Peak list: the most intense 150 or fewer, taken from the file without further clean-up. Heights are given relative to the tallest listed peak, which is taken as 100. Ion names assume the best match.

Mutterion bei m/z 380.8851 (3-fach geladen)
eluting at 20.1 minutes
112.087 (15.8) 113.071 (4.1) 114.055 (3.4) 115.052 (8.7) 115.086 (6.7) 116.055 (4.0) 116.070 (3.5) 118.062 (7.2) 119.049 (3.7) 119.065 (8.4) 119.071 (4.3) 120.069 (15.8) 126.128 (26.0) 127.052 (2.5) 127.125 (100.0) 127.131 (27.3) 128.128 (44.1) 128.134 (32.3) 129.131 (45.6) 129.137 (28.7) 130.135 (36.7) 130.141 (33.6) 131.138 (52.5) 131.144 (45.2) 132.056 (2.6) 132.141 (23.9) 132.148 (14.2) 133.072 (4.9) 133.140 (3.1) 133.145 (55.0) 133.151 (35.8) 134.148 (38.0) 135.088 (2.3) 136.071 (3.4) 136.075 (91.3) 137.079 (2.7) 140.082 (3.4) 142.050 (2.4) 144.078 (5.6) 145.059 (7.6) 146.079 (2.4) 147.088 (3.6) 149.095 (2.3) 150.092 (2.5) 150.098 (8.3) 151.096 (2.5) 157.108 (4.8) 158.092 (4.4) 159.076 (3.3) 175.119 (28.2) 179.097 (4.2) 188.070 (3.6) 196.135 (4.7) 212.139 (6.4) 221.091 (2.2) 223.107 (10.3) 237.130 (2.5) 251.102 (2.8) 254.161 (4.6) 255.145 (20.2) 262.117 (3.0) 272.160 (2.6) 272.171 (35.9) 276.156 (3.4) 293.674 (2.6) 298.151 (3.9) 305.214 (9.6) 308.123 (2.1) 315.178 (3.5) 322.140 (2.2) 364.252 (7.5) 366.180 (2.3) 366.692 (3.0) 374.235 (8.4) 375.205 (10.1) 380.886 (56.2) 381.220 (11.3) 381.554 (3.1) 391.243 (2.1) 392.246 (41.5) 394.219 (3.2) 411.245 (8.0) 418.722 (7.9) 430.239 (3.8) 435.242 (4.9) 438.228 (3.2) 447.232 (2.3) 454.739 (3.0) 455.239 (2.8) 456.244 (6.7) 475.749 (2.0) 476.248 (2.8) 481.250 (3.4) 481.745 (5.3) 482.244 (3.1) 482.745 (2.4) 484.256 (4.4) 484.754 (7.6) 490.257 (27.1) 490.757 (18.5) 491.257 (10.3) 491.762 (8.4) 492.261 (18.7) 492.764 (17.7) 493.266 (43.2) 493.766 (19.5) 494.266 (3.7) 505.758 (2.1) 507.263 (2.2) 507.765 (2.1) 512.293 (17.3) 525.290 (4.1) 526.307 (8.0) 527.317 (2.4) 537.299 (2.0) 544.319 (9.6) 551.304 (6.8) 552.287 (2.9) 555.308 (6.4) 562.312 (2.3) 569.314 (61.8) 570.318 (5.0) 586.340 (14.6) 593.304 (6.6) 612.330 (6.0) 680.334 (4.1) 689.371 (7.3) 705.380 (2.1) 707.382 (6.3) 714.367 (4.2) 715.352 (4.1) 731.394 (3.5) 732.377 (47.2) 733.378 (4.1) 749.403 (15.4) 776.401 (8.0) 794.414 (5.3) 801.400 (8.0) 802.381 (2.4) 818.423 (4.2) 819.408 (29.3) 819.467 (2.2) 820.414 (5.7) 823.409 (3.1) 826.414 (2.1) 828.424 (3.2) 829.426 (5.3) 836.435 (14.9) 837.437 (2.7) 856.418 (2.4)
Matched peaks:
* 175.119 = y1
* 272.171 = y2
* 586.340 = y5
* 293.674 = y5 2+
* 749.403 = y6
* 375.205 = y6 2+
* 392.246 = b1
* 555.308 = b2
* 612.330 = b3
* 435.242 = b5 2+
* 157.108 = y1-H2O
* 158.092 = y1-NH3
* 254.161 = y2-H2O
* 255.145 = y2-NH3
* 411.245 = y3-NH3
* 512.293 = y4-NH3
* 569.314 = y5-NH3
* 731.394 = y6-H2O
* 732.377 = y6-NH3
* 366.692 = y6-NH3 2+
* 537.299 = b2-H2O
* 364.252 = a1
* 380.886 = parent 3+
* 159.076 = int GT
* 221.091 = int YG
* 315.178 = int GTR
* 322.140 = int YGT
* 112.087 = immonium R-NH3
* 136.075 = immonium Y
* 305.214 = whole tag
* 126.128 = reporter ion
* 127.125 = reporter ion
* 127.131 = reporter ion
* 128.128 = reporter ion
* 128.134 = reporter ion
* 129.131 = reporter ion
* 129.137 = reporter ion
* 130.135 = reporter ion
* 130.141 = reporter ion
* 131.138 = reporter ion
* 131.144 = reporter ion
* 132.141 = reporter ion
* 132.148 = reporter ion
* 133.140 = reporter ion
* 133.145 = reporter ion
* 133.151 = reporter ion
* 134.148 = reporter ion
* 137.079 = immonium Y iso1
* 381.220 = parent 3+ iso1
* 381.554 = parent 3+ iso2
* 570.318 = y5-NH3 iso1
* 733.378 = y6-NH3 iso1
Rank 1: (tmtpro)-SYGTRPR
Estimated confidence: 0.90
Modifications: a TMTpro tag on the N-terminus | Precursor error: -3.3 ppm | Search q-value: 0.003 | Measured neutral mass: 1139.633 Da | Order not fixed by the main ion series: T4-R5

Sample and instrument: The sample was taken from Homo sapiens. Digestion: trypsin. The instrument was Orbitrap Exploris 480, and the fragmentation method was HCD.